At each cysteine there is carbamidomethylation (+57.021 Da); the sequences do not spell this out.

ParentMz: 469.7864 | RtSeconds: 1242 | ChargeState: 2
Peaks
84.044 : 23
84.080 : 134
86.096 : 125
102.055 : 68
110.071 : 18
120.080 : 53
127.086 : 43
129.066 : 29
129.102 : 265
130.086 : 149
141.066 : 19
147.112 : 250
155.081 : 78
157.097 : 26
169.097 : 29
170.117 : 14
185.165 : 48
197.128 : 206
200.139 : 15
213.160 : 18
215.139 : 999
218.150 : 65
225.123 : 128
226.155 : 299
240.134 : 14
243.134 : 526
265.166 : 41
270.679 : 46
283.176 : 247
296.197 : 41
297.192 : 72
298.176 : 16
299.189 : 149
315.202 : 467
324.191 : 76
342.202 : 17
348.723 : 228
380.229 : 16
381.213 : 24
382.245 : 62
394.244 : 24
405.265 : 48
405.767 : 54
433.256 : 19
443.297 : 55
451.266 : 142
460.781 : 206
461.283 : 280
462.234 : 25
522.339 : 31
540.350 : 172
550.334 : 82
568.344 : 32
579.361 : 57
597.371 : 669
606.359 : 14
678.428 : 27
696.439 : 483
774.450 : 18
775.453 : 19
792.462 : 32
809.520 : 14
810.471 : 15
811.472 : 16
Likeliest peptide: ELVGPKPAK - secure
Modified residues: none
Precursor mass error: -1.5 ppm
Matched intensity: 84%
Backbone bonds with an ion: 8 of 8
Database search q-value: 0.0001
Measured neutral mass: 937.558 Da
Assignments: imm(E-H2O) at 84.044, imm(K-NH3) at 84.080, imm(L/I) at 86.096, a1 at 102.055, internal GP-CO at 127.086, y1-H2O at 129.102, y1-NH3 at 130.086, y1 at 147.112, internal GP at 155.081, internal VG at 157.097, internal PA at 169.097, internal LV-CO at 185.165, y2-H2O at 200.139, internal LV at 213.160, a2 at 215.139, y2 at 218.150, b2-H2O at 225.123, internal PK at 226.155, b2 at 243.134, y5^2+ at 270.679, internal GPK at 283.176, y3-H2O at 297.192, y3-NH3 at 298.176, y6^2+ at 299.189, y3 at 315.202, b3-H2O at 324.191, b3 at 342.202, y7^2+ at 348.723, internal GPKP at 380.229, b4-H2O at 381.213, internal VGPK at 382.245, internal PKPA at 394.244, y8^2+ at 405.265, y4 at 443.297, p-H2O^2+ at 460.781, y5 at 540.350, y6 at 597.371, b6-H2O at 606.359, y7 at 696.439, b8-H2O at 774.450, b8 at 792.462, y8 at 809.520

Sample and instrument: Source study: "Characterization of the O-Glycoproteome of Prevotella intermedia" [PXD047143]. Source species: Prevotella intermedia ATCC 25611 = DSM 20706. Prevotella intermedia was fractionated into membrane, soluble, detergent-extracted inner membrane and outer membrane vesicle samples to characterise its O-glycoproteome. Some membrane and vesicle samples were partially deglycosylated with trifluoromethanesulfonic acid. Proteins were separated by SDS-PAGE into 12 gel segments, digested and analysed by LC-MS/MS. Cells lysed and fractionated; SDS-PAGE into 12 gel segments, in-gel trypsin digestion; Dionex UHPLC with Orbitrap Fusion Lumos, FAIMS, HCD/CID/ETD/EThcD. Experimental condition: strain: ATCC 25611. Proteolytic enzyme: trypsin. Data were collected on Orbitrap Fusion Lumos.